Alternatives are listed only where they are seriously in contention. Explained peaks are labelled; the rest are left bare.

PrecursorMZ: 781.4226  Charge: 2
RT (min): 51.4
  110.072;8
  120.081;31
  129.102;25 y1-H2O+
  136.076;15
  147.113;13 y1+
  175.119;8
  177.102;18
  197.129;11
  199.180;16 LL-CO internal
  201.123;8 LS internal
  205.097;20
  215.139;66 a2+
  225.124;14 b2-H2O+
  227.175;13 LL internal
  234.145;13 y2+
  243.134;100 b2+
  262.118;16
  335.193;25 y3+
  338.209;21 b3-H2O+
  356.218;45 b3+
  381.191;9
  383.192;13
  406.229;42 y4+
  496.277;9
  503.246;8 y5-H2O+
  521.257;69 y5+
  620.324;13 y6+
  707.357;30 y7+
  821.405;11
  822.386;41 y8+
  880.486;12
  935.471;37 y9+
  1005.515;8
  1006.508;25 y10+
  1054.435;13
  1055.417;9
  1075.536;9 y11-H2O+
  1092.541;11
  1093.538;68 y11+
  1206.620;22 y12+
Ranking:
- ELLLSAIDSVN[Deamidated]ATSK	very strong, 99%
Precursor mass error: +3.8 ppm | Share of listed intensity explained: 77% | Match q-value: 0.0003 | Observed mass: 1560.831 Da

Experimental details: Sample from Homo sapiens. The sample: strain: HEK293T; material: cells; treatment: paclitaxel (mitotic arrest); time: mitosis; medium: DMEM with 10% fetal bovine serum; extract: anti-FLAG immunoprecipitation, in-gel digest. Cleavage enzyme: trypsin. The peptide ions were fragmented by HCD; the mass spectrometer was Q Exactive HF.